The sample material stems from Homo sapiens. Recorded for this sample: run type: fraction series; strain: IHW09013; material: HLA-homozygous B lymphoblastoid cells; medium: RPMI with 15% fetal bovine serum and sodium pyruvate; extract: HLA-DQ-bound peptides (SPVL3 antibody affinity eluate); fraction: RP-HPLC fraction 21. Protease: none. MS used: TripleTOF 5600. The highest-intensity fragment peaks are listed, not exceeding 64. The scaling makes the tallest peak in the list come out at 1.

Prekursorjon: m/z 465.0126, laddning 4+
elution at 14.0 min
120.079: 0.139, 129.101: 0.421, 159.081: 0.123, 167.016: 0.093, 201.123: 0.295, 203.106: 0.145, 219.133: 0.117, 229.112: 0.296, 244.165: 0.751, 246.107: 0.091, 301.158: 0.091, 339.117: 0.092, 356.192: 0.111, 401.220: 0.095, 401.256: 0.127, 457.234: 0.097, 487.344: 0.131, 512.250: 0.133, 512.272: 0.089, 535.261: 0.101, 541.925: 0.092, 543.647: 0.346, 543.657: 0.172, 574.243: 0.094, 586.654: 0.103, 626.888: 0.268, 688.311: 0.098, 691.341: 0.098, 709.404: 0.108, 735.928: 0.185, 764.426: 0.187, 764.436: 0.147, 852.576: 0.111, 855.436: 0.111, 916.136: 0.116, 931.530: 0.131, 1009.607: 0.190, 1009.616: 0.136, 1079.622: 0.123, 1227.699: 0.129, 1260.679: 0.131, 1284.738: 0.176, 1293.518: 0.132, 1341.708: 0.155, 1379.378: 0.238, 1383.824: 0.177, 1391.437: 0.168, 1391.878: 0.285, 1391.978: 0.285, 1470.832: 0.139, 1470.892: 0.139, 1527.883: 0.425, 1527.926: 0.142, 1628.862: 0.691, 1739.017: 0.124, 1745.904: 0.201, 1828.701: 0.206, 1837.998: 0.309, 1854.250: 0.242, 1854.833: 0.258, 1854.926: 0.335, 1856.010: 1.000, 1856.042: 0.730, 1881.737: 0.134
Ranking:
1) VETGSMGARLVAAKLEPK [fairly high, 90%]
Modifications: none
Precursor mass error: +1.3 ppm
Explained intensity: 33%
Bonds covered: 7 of 17
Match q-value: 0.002
Protein: Transmembrane 9 superfamily member 2 (TM9SF2, Q99805)
Location: 221-238
Protein's organism: Homo sapiens
Neutral mass: 1856.021 Da
Order not fixed by the main ion series: G7-E16, P17-K18
Ions assigned:
129.101: y1-H2O
201.123: a2
229.112: b2
244.165: y2
246.107: internal-TGS
356.192: y3-NH3
543.647: y16³⁺
586.654: y17³⁺
626.888: y12²⁺
735.928: y14²⁺
764.436: y15²⁺
1383.824: y13
1470.832: y14
1527.883: y15
1628.862: y16